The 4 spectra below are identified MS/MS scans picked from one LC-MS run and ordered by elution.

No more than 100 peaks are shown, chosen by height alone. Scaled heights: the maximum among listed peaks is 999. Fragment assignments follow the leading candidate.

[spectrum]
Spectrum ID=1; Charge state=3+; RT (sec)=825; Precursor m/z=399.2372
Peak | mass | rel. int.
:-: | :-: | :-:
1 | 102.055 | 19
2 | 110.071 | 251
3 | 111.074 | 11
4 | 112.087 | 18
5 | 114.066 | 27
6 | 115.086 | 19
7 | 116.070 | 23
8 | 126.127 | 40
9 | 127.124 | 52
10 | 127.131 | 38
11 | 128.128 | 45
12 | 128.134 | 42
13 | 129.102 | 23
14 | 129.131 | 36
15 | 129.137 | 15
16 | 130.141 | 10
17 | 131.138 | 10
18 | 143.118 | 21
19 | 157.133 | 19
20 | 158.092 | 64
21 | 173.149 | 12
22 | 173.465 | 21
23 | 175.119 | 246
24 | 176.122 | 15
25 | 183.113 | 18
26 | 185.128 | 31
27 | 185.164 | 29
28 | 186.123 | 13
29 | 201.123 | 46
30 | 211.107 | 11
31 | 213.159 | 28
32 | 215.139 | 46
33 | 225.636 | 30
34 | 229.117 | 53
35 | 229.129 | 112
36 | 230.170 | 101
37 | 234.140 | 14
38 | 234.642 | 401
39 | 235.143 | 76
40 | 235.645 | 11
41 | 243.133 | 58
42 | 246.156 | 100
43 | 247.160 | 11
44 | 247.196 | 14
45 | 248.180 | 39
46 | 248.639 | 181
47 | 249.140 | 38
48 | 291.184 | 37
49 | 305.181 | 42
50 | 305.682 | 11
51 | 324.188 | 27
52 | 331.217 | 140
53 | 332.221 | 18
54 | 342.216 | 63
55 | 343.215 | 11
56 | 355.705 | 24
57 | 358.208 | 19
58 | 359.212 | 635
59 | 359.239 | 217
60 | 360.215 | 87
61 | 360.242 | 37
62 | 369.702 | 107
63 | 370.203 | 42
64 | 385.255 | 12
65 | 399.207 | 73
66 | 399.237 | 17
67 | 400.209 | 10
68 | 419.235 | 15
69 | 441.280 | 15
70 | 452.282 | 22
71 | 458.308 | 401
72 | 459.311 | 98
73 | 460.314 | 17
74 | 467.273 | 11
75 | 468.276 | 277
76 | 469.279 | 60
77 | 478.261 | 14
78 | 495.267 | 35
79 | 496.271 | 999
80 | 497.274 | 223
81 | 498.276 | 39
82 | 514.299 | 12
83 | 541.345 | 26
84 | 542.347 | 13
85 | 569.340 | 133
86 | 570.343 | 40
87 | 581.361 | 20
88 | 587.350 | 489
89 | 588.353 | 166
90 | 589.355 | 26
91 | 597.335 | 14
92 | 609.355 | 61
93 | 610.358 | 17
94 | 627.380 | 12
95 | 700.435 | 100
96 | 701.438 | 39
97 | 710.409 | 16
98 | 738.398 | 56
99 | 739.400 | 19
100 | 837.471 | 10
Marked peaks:
175.119 y1+
246.156 y2+
359.239 y3+
458.308 y4+
587.350 y5+
700.435 y6+
359.212 b1+
496.271 b2+
248.639 b2++
609.355 b3+
305.181 b3++
738.398 b4+
369.702 b4++
837.471 b5+
419.235 b5++
158.092 y1-NH3+
229.129 y2-NH3+
342.216 y3-NH3+
441.280 y4-NH3+
569.340 y5-H2O+
478.261 b2-H2O+
331.217 a1+
468.276 a2+
581.361 a3+
399.237 parent+++
157.133 internal LA-CO
185.128 internal LA
185.164 internal VL-CO
201.123 internal EV-CO
211.107 internal EV-H2O
213.159 internal VL
215.139 internal LE-CO
229.117 internal EV
243.133 internal LE
102.055 E immonium
110.071 H immonium
112.087 R-NH3 immonium
230.170 tag ion
126.127 reporter ion
127.124 reporter ion
127.131 reporter ion
128.128 reporter ion
128.134 reporter ion
129.131 reporter ion
129.137 reporter ion
130.141 reporter ion
131.138 reporter ion
111.074 H immonium 13C
176.122 y1+ 13C
247.160 y2+ 13C
249.140 b2++ 13C
305.682 b3++ 13C
332.221 a1+ 13C
360.215 b1+ 13C
360.242 y3+ 13C
370.203 b4++ 13C
459.311 y4+ 13C
460.314 y4+ 13C2
469.279 a2+ 13C
497.274 b2+ 13C
498.276 b2+ 13C2
570.343 y5-H2O+ 13C
588.353 y5+ 13C
589.355 y5+ 13C2
610.358 b3+ 13C
701.438 y6+ 13C
739.400 b4+ 13C
Leading candidate: (tmt)-EHLEVLAR (high)
Molecular formula: C50[13C]4H91N14[15N]O15
Protein: Eukaryotic translation initiation factor 3 subunit A (TIF32, G0SHB1)
Species: Chaetomium thermophilum

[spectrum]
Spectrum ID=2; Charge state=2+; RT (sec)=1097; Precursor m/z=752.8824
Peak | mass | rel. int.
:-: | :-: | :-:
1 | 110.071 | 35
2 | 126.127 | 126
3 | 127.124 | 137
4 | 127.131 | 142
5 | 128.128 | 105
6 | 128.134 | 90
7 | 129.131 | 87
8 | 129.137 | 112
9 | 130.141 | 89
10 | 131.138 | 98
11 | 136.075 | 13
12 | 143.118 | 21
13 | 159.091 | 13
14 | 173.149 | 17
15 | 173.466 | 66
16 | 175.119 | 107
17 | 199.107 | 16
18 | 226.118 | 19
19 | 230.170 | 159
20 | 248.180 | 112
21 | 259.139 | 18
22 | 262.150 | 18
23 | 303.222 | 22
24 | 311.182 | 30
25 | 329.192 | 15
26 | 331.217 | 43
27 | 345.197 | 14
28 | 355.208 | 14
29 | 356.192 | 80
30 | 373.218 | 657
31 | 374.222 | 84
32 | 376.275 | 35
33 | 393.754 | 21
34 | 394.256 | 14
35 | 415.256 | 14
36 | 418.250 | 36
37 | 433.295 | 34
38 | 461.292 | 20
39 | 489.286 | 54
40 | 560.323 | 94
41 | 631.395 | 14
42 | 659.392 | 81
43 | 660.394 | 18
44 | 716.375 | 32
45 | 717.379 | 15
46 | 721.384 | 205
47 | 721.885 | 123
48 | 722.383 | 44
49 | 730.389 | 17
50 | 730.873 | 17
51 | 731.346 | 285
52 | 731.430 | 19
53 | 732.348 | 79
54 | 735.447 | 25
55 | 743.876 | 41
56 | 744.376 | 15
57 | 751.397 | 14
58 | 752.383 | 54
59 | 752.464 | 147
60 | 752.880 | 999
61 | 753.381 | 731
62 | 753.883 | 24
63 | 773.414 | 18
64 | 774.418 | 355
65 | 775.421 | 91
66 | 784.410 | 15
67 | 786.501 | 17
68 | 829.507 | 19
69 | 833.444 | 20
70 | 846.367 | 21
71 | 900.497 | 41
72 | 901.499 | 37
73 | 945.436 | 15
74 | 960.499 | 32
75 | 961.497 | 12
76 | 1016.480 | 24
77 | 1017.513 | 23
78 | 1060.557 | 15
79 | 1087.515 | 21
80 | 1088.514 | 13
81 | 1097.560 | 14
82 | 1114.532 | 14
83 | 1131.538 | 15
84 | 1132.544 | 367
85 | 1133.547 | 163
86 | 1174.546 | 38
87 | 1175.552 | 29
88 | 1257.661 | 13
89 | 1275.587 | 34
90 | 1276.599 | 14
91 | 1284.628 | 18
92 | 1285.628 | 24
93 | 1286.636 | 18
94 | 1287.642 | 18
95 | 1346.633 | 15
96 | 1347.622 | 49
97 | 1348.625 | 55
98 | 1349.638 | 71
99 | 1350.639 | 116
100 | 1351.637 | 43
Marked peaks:
175.119 y1+
373.218 y3+
731.346 y6+
846.367 y7+
945.436 y8+
1016.480 y9+
1087.515 y10+
1174.546 y11+
331.217 b1+
418.250 b2+
489.286 b3+
560.323 b4+
659.392 b5+
774.418 b6+
960.499 b7+
1017.513 b8+
1132.544 b9+
259.139 y2-NH3+
355.208 y3-H2O+
356.192 y3-NH3+
1114.532 b9-H2O+
303.222 a1+
461.292 a3+
631.395 a5+
743.876 parent-H2O++
752.880 parent++
199.107 internal PT
159.091 W immonium
230.170 tag ion
126.127 reporter ion
127.124 reporter ion
127.131 reporter ion
128.128 reporter ion
128.134 reporter ion
129.131 reporter ion
129.137 reporter ion
130.141 reporter ion
131.138 reporter ion
374.222 y3+ 13C
660.394 b5+ 13C
732.348 y6+ 13C
744.376 parent-H2O++ 13C
753.381 parent++ 13C
753.883 parent++ 13C2
775.421 b6+ 13C
961.497 b7+ 13C
1088.514 y10+ 13C
1133.547 b9+ 13C
1175.552 y11+ 13C
Leading candidate: (tmt)-TSAAVDWGDPTR (high)
Molecular formula: C62[13C]4H102N17[15N]O22
Protein: Exonuclease domain-containing protein (CTHT_0008960, G0S071)
Species: Chaetomium thermophilum

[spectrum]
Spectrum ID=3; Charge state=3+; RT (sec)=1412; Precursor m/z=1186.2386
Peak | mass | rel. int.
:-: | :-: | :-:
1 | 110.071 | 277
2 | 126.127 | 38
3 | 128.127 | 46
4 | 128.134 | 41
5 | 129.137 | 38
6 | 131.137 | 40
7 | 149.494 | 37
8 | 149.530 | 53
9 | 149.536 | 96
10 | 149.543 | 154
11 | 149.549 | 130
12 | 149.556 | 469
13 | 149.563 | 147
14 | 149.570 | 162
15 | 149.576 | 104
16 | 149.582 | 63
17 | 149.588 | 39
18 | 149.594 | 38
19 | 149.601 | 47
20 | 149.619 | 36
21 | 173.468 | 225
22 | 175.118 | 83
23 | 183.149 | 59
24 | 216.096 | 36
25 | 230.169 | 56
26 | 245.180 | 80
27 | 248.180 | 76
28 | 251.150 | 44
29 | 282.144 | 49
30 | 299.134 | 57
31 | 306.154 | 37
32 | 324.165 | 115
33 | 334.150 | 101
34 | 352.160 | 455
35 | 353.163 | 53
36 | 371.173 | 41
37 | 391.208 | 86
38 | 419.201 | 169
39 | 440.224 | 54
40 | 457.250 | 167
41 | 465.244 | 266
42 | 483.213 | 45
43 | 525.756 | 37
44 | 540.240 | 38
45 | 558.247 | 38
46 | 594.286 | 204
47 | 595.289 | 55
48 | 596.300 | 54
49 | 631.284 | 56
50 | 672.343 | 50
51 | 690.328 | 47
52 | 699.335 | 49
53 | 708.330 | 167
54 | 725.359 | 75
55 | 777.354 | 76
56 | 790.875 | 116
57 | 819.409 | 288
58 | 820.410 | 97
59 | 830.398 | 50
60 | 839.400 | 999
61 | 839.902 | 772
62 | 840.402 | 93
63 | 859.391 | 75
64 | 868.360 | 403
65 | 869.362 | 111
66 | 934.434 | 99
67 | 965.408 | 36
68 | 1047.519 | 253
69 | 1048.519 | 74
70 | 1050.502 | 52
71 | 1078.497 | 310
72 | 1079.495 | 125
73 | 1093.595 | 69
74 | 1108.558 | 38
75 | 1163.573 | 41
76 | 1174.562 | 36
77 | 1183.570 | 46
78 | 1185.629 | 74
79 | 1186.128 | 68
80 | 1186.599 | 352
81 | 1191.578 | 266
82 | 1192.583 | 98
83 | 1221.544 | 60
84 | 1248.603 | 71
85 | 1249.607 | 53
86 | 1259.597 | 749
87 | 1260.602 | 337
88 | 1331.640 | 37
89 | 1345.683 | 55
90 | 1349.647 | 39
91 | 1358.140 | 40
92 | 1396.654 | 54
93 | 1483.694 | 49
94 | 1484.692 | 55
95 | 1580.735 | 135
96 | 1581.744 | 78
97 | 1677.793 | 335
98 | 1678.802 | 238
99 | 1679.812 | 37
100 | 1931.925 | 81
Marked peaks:
175.118 y1+
457.250 y4+
672.343 y6+
819.409 y7+
934.434 y8+
1047.519 y9+
1259.597 y11+
1396.654 y12+
1483.694 y13+
1580.735 y14+
790.875 y14++
1677.793 y15+
839.400 y15++
1183.570 y22++
352.160 b3+
465.244 b4+
594.286 b5+
708.330 b6+
868.360 b7+
965.408 b8+
483.213 b8++
1078.497 b9+
1191.578 b10+
1248.603 b11+
1349.647 b12+
440.224 y4-NH3+
830.398 y15-H2O++
334.150 b3-H2O+
1174.562 b10-NH3+
1331.640 b12-H2O+
324.165 a3+
1050.502 a9+
216.096 internal TN
251.150 internal HL
282.144 internal PPS
371.173 internal C(cam)PI
419.201 internal PPSH
631.284 internal PPSHPD
110.071 H immonium
126.127 reporter ion
128.127 reporter ion
128.134 reporter ion
129.137 reporter ion
131.137 reporter ion
353.163 b3+ 13C
595.289 b5+ 13C
820.410 y7+ 13C
839.902 y15++ 13C
840.402 y15++ 13C2
869.362 b7+ 13C
1048.519 y9+ 13C
1079.495 b9+ 13C
1192.583 b10+ 13C
1249.607 b11+ 13C
1260.602 y11+ 13C
1484.692 y13+ 13C
1581.744 y14+ 13C
1678.802 y15+ 13C
1679.812 y15+ 13C2
Leading candidate: (ac)-ATHLENC(cam)PIIGTTNTTLPPSHPDIDFSQPGQR (high)
Molecular formula: C153H238N44O52S
Protein: Uncharacterized protein (CTHT_0019290, G0S315)
Species: Chaetomium thermophilum

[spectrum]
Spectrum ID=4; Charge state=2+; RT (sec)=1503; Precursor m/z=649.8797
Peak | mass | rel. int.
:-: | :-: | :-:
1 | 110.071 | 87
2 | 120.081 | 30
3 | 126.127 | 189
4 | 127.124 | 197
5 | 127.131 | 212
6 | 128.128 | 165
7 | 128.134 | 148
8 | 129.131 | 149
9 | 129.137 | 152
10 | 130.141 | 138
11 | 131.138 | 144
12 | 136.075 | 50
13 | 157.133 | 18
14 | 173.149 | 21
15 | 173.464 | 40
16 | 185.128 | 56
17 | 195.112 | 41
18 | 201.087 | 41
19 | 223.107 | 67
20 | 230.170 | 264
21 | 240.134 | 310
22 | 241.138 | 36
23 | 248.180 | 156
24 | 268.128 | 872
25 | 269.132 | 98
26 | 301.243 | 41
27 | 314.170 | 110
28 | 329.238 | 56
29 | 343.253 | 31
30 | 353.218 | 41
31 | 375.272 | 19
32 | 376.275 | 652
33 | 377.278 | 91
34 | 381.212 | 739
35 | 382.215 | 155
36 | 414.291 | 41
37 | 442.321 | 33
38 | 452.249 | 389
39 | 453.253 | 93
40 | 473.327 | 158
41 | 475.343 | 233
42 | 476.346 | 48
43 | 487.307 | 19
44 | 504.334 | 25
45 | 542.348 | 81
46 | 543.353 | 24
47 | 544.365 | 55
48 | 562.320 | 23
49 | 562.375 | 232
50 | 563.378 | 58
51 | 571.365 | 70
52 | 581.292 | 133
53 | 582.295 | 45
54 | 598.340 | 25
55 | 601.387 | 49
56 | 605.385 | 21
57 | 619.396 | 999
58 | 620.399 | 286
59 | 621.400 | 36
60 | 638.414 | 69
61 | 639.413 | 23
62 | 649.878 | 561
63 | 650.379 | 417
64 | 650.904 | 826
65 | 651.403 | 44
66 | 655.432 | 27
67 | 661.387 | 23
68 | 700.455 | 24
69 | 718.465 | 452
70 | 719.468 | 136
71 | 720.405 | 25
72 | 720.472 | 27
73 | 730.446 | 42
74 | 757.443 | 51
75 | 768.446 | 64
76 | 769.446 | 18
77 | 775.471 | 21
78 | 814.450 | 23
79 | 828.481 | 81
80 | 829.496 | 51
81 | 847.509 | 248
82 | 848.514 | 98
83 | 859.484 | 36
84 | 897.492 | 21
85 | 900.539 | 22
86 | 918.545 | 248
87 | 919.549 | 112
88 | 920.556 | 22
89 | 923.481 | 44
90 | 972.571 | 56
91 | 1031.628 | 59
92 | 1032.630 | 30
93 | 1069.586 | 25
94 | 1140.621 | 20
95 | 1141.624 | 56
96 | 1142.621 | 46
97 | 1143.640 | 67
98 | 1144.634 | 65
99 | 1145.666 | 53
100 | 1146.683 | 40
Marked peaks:
376.275 y1+
562.320 b3+
661.387 b4+
923.481 b6+
720.405 y4-NH3+
649.878 parent++
120.081 F immonium
230.170 tag ion
126.127 reporter ion
127.124 reporter ion
127.131 reporter ion
128.128 reporter ion
128.134 reporter ion
129.131 reporter ion
129.137 reporter ion
130.141 reporter ion
131.138 reporter ion
377.278 y1+ 13C
650.379 parent++ 13C
Leading candidate: (tmt)-GFQVFDK(tmt) (fairly high)
Molecular formula: C56[13C]8H97N11[15N]2O15
Protein: Calmodulin (CTHT_0036700, G0S7L0)
Species: Chaetomium thermophilum

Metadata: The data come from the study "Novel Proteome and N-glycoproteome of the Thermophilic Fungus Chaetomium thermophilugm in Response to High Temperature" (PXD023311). organism=Thermochaetoides thermophila. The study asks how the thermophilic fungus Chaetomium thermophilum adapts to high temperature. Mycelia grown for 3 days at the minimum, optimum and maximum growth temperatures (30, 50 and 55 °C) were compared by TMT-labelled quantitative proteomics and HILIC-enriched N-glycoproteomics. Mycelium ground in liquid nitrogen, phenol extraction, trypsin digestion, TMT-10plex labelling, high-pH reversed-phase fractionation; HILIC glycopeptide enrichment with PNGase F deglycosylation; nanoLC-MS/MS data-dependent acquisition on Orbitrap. Cleavage enzyme: trypsin. The spectra come from Q Exactive Plus, and fragmentation was by HCD.